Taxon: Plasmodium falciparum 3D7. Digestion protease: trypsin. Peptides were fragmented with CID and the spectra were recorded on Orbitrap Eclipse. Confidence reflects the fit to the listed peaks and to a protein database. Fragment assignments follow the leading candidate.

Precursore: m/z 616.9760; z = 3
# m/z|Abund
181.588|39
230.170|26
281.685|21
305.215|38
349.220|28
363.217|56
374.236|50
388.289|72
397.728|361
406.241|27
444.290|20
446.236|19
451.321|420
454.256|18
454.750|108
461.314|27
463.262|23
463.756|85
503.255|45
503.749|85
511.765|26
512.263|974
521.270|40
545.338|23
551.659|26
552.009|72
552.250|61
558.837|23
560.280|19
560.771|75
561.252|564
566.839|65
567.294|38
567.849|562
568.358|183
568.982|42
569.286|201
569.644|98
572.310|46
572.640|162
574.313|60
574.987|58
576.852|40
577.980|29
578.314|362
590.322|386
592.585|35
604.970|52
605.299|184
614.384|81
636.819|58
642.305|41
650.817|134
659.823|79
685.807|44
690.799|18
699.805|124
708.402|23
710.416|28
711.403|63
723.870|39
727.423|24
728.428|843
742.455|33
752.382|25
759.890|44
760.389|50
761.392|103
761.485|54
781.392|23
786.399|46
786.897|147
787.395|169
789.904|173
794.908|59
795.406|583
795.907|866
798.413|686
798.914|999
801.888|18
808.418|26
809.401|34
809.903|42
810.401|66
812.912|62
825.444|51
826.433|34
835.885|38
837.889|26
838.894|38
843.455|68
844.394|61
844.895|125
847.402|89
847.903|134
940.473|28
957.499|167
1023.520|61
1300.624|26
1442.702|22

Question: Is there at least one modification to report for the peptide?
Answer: Yes. Present: a TMTpro tag on the N-terminus, phosphorylation on S4 and a TMTpro tag on K9.

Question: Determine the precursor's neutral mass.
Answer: In daltons, 1847.906, from (m/z − 1.00728) × 3.

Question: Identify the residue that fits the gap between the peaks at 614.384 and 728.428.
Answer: With a residue mass of 114.043, asparagine (N) matches the gap of 114.044.

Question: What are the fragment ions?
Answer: 281.685 b2^2+, 305.215 cleaved tag, 363.217 b3^2+, 397.728 b4-98^2+, 451.321 y1, 454.750 b5-98^2+, 461.314 b1, 512.263 b6-98^2+, 545.338 b2-17, 552.250 b6-18^2+, 561.252 b6^2+, 569.286 b7-98^2+, 614.384 y2, 650.817 b8-98^2+, 685.807 y8-18^2+, 690.799 b8-18^2+, 699.805 b8^2+, 708.402 b3-17, 710.416 y3-18, 711.403 y3-17, 728.428 y3, 825.444 y4-18, 826.433 y4-17, 843.455 y4, 940.473 y5-17, 957.499 y5, 1023.520 b6-98, 1300.624 b8-98

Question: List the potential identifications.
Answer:
1) [+304.2071]-RTYS[+79.9663]NDNYK[+304.2071] (firm, 99%)

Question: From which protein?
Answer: Uncharacterized protein (PF3D7_0717600, A0A143ZVJ7), residues 61 to 69.